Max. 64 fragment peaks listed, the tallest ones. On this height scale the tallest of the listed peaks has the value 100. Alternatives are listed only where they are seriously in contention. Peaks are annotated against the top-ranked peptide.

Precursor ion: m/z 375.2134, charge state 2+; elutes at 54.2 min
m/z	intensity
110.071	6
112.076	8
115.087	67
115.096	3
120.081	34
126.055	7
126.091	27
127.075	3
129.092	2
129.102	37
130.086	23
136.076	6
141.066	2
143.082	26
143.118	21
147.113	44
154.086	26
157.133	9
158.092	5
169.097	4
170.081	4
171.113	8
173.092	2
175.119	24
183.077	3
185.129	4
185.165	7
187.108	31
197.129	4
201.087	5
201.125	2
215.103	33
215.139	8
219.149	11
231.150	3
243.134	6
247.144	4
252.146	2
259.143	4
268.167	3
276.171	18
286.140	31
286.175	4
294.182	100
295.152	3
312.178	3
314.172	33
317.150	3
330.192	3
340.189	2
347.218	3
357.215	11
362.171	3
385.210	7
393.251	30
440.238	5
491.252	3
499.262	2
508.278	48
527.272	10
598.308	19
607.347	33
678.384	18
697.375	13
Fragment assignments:
| m/z | ion |
|---|---|
| 147.113 | y1 |
| 294.182 | y2 |
| 393.251 | y3 |
| 508.278 | y4 |
| 607.347 | y5 |
| 678.384 | y6 |
| 143.082 | b2 |
| 129.102 | y1-H2O |
| 130.086 | y1-NH3 |
| 276.171 | y2-H2O |
| 491.252 | y4-NH3 |
| 115.087 | a2 |
| 143.118 | int(AV-CO) |
| 171.113 | int(AV) |
| 187.108 | int(VD-CO) |
| 215.103 | int(VD) |
| 219.149 | int(VF-CO) |
| 247.144 | int(VF) |
| 286.140 | int(AVD) |
| 362.171 | int(DVF) |
| 385.210 | int(AVDV) |
| 120.081 | immonium F |
Suggested sequence: AAVDVFK
Confidence in the match: 0.99
Monoisotopic mass: 748.4119 Da
Precursor error: +0.4 ppm
Intensity explained: 67%
Bond coverage: 6 of 6
Species: Mycobacterium tuberculosis
Residues whose order the peaks leave open: none
Looks chimeric with: IEAIVASGAHR, 3+, precursor 375.21. Ions: y1 175.119, b2 243.134, y2 312.178, b3 314.172, y4 440.238, y5 527.272, y6 598.308, y7 697.375

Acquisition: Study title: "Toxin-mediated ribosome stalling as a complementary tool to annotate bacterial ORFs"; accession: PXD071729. Organism: Mycobacterium tuberculosis H37Rv. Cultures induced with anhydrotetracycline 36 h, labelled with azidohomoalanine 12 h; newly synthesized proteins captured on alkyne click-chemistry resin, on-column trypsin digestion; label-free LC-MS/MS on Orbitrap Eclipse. The digesting enzyme was trypsin. The spectra were recorded on Orbitrap Eclipse.